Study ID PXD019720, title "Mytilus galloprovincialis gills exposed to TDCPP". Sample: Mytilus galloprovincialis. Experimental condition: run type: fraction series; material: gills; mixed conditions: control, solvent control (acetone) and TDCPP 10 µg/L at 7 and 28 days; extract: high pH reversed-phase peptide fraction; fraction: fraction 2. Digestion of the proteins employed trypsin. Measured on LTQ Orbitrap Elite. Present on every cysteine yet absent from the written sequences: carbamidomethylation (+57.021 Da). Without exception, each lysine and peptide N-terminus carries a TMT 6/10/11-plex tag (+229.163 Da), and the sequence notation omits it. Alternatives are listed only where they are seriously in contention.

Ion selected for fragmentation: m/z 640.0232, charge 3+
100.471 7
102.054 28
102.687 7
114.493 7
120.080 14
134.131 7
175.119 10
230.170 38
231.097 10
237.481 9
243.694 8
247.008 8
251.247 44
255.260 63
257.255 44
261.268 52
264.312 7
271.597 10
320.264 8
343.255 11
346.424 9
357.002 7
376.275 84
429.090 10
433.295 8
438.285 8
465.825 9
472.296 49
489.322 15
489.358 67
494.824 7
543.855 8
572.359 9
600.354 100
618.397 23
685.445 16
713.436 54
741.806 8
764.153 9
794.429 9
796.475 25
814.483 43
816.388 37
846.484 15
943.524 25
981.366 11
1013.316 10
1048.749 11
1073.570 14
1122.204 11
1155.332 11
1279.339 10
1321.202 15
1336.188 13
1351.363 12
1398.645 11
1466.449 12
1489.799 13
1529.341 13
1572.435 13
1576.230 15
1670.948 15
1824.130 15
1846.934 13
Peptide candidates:
1. IEQLTEENNELK, near certain
Chemical formula: C77[13C]8H142N18[15N]2O29
Theoretical neutral mass: 1917.0461 Da
Explained intensity: 46%
Cleavages seen: 10 of 11
Source protein: c-Myc-binding protein (MGAL_10B092677, A0A8B6GPL4)
Position in protein: 74-85
Neutral mass: 1917.048 Da
Residues the ladder does not order: none
Labelled peaks: {"102.054": "imm E", "230.170": "intact tag", "343.255": "b(1)", "376.275": "y(1)", "472.296": "b(2)", "489.358": "y(2)", "572.359": "a(3)", "600.354": "b(3)", "618.397": "y(3)", "685.445": "a(4)", "713.436": "b(4)", "796.475": "b(5)-18", "814.483": "b(5)", "846.484": "y(5)", "943.524": "b(6)"}